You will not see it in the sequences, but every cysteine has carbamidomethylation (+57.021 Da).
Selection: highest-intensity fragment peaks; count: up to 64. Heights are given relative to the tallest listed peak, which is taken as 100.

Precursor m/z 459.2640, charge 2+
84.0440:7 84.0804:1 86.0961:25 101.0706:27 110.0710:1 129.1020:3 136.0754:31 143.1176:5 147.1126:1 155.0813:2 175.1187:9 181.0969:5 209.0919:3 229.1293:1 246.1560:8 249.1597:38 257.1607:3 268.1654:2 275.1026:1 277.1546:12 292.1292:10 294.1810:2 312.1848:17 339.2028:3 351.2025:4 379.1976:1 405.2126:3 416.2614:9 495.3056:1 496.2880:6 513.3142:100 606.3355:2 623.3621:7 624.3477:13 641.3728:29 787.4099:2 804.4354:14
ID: IYQPGIAR
Probability correct: 0.99
Chemical formula: C42H68N12O11
Calculated monoisotopic mass: 916.5131 Da
Error: +0.4 ppm
Measured neutral mass: 916.513 Da
Stretches of unproven order: G5-I6
Explained peaks: 175.1187: y1, 246.1560: y2, 416.2614: y4, 513.3142: y5, 257.1607: y5(2+), 641.3728: y6, 804.4354: y7, 277.1546: b2, 405.2126: b3, 229.1293: y2-NH3, 496.2880: y5-NH3, 624.3477: y6-NH3, 787.4099: y7-NH3, 249.1597: a2, 155.0813: int(PG), 268.1654: int(PGI), 292.1292: int(YQ), 339.2028: int(PGIA), 84.0440: Imm-Q-NH3, 86.0961: Imm-L/I, 101.0706: Imm-Q, 136.0754: Imm-Y

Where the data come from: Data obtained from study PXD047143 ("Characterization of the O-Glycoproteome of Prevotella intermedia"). Derived from Prevotella intermedia ATCC 25611 = DSM 20706. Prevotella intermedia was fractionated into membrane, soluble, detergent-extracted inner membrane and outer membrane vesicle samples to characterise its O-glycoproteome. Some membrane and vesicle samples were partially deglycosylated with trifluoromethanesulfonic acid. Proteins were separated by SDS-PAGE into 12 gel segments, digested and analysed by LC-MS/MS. Sample conditions: strain: ATCC 25611. Digestion enzyme: trypsin. Instrument: Orbitrap Fusion Lumos, HCD.